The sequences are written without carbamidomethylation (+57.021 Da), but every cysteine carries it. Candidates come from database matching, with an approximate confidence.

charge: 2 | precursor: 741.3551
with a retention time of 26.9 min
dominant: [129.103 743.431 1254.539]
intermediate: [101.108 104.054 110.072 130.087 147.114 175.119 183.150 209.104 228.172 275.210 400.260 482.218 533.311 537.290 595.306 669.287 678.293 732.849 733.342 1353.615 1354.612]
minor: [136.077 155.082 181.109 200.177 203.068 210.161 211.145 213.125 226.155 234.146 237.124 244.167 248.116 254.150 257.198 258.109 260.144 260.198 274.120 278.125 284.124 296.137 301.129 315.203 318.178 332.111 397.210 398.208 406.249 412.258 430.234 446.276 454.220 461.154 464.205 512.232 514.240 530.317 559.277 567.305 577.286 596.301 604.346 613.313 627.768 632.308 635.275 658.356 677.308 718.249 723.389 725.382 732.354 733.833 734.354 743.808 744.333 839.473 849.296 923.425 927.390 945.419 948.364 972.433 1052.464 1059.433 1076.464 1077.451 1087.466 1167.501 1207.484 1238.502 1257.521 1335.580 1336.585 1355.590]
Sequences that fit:
1. KVSDEEQEMMKK (almost certain)
Chemical formula: C60H104N16O23S2; Calculated mass: 1480.6902 Da; Precursor error: +3.7 ppm; Explained intensity: 51%; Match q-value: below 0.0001; From protein: Elf1p (ELF1, A0A1D8PTY4); Protein positions: 915-926; Taxon: Candida albicans; Order not fixed by the main ion series: E6-E8
Fragment annotation: y1-H2O 129.103, y10 1254.539, y1 147.114, y2 275.210, y1-NH3 130.087, y11 isotope 1354.612, y11 1353.615, immonium M 104.054, precursor-NH3++ 732.849, b2 228.172, a1 101.108, y4 537.290, y8 1052.464, b9 1076.464, b8 945.419, y11++ 677.308, precursor-H2O++ 732.354, b4 430.234, y7 923.425, y3 406.249, b3 315.203, y10++ 627.768, b8-H2O++ 464.205, b2-NH3 211.145, b10 1207.484, b2-H2O 210.161, y9 1167.501, a2 200.177, y11-NH3 1336.585, b5 559.277, y2-H2O 257.198, b11 1335.580, internal-SDE 332.111, b9-NH3 1059.433, b8-H2O 927.390, internal-SDEE 461.154

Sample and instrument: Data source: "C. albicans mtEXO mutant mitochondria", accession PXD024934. Taxon: Candida albicans. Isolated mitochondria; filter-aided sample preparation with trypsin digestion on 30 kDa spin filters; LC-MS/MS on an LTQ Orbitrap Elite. Sample conditions: material: isolated mitochondria; extract: FASP trypsin digest. Digestion: trypsin. Acquired on LTQ Orbitrap Elite with HCD.